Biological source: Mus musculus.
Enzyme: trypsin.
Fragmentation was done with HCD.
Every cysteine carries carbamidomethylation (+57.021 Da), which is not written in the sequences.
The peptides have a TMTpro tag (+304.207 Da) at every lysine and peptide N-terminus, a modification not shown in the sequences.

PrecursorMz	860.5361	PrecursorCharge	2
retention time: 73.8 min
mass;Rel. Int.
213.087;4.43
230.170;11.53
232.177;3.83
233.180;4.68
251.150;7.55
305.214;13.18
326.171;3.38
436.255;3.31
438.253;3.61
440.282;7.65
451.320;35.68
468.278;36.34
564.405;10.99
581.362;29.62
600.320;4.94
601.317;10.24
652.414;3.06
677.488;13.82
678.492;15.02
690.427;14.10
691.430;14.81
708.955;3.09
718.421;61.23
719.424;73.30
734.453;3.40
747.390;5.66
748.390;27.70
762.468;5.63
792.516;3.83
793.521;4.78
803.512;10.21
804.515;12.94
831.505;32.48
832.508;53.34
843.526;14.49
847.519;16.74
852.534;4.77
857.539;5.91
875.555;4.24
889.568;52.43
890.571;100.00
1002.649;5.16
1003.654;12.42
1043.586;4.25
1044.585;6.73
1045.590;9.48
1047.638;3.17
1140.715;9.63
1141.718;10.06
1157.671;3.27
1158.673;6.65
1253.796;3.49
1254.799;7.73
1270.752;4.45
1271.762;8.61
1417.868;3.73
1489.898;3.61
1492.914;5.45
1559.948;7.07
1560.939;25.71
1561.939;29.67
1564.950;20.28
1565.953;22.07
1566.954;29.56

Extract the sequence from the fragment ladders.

For the precursor at m/z 860.5361 in charge state 2+, the neutral mass is 1719.058 Da.

Reading from the C-terminal end, the y series starts at water plus a proton (19.018):
y1 451.320: +432.302 = K(+304.21)
y2 564.405: +113.085 = L/I
y3 677.488: +113.083 = L/I
y4 792.516: +115.028 = D
y5 889.568: +97.052 = P
y6 1002.649: +113.081 = L/I
The gap from the last y ion to the whole peptide (MH+) is 717.42, which corresponds to a stretch that the mass alone does not identify

b ladder as read from the N-terminus, with a proton (1.007) as the base:
b1 468.278: +467.271 = Y with the terminal +304.21
b2 581.362: +113.084 = L/I
b3 718.421: +137.059 = H
b4 831.505: +113.084 = L/I
b6 1043.586: +212.081 = a gap (could be D + P, in either order)
What is left from the last b ion to MH+ less water: 658.47 = a stretch that the mass alone does not identify

The peptide in the match is YLHIPDIIK, at 1719.058 Da by calculation. Caveat: nothing in these steps tells L from I.

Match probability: 99%
Fragment assignments:
| m/z | ion |
|---|---|
| 718.421 | b3 |
| 889.568 | y5 |
| 468.278 | b1 |
| 451.320 | y1 |
| 831.505 | b4 |
| 581.362 | b2 |
| 690.427 | a3 |
| 677.488 | y3 |
| 305.214 | intact tag |
| 564.405 | y2 |
| 803.512 | a4 |
| 440.282 | a1 |
| 1002.649 | y6 |
| 1043.586 | b6 |
| 792.516 | y4 |
| 326.171 | internal IPD |